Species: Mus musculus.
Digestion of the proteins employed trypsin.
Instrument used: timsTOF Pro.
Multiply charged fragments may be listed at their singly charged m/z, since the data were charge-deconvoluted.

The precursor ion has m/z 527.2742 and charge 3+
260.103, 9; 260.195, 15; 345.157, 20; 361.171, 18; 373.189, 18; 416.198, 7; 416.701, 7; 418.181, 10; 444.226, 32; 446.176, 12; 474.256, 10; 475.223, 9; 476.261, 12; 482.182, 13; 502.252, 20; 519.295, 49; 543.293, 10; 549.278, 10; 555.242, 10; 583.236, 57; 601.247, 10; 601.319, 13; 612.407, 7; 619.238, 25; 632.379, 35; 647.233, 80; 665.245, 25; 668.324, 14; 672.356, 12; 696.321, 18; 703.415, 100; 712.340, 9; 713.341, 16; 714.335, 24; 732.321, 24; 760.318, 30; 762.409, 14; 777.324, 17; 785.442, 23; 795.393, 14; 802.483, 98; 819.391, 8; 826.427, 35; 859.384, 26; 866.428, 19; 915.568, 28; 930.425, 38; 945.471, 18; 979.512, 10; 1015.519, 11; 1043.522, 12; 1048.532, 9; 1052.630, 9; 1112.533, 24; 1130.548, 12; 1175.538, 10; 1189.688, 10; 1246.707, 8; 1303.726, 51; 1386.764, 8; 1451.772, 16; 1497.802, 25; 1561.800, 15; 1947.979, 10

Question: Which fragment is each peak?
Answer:
260.195,y2+
519.295,y4+
632.379,y5+
703.415,y6+
802.483,y7+
915.568,y8+
1052.630,y9+
1189.688,y10+
1246.707,y11+
1303.726,y12+
665.245,b6+
1386.764,y13-CH4SO+
601.247,b6-CH4SO+
647.233,b6-H2O+
714.335,b7-CH4SO+
760.318,b7-H2O+
859.384,b8-H2O+
930.425,b9-H2O+
345.157,int(ALC(cam))
373.189,int(LC(cam)V)
444.226,int(VALC(cam))

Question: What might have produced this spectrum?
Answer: EM(ox)GGHHIVALC(cam)VLK - very strong